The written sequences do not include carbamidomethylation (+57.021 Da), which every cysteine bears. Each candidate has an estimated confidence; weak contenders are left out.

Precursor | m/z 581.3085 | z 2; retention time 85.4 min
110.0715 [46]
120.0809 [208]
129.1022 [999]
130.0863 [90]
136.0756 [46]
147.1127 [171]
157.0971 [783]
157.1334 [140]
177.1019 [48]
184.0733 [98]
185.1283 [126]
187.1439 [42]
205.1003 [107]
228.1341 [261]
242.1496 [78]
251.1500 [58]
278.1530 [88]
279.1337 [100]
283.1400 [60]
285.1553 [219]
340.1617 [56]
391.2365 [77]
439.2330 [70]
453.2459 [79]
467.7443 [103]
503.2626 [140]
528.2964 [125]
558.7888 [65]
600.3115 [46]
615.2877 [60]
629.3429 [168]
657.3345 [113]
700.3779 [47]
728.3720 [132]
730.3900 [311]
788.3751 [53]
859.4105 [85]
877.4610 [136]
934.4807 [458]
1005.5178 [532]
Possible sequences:
  [Carbamyl]-IAGFTTHLMK, probability 0.90
Mods: carbamylation on the N-terminus; Chemical formula: C52H84N14O14S; Precursor mass error: +1.1 ppm; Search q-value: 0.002; From protein: 40s ribosomal protein s17 (A0A0F7SNK2); Position in protein: 106-115; Species: Phaffia rhodozyma; Measured neutral mass: 1160.602 Da; Residues whose order the peaks leave open: none
Fragment ions:
110.0715 [46] [immonium H]
120.0809 [208] [immonium F]
129.1022 [999] [a1]
130.0863 [90] [y1-NH3]
136.0756 [46] [?]
147.1127 [171] [y1]
157.0971 [783] [b1]
157.1334 [140] [?]
177.1019 [48] [?]
184.0733 [98] [?]
185.1283 [126] [?]
187.1439 [42] [?]
205.1003 [107] [?]
228.1341 [261] [b2]
242.1496 [78] [?]
251.1500 [58] [int. HL]
278.1530 [88] [y2]
279.1337 [100] [?]
283.1400 [60] [?]
285.1553 [219] [b3]
340.1617 [56] [int. TTH]
391.2365 [77] [y3]
439.2330 [70] [y7++]
453.2459 [79] [int. TTHL]
467.7443 [103] [y8++]
503.2626 [140] [y9++]
528.2964 [125] [y4]
558.7888 [65] [?]
600.3115 [46] [?]
615.2877 [60] [?]
629.3429 [168] [y5]
657.3345 [113] [?]
700.3779 [47] [?]
728.3720 [132] [?]
730.3900 [311] [y6]
788.3751 [53] [?]
859.4105 [85] [?]
877.4610 [136] [y7]
934.4807 [458] [y8]
1005.5178 [532] [y9]

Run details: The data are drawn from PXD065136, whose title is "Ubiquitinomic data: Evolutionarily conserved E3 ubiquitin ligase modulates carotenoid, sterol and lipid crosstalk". This sample is of Phaffia rhodozyma origin. The sample: strain: CBS 6938; material: cells; time: 12 h culture; extract: K-ε-GG ubiquitin remnant peptide enrichment. Protein cleavage by trypsin. These are HCD spectra acquired on Q Exactive HF-X.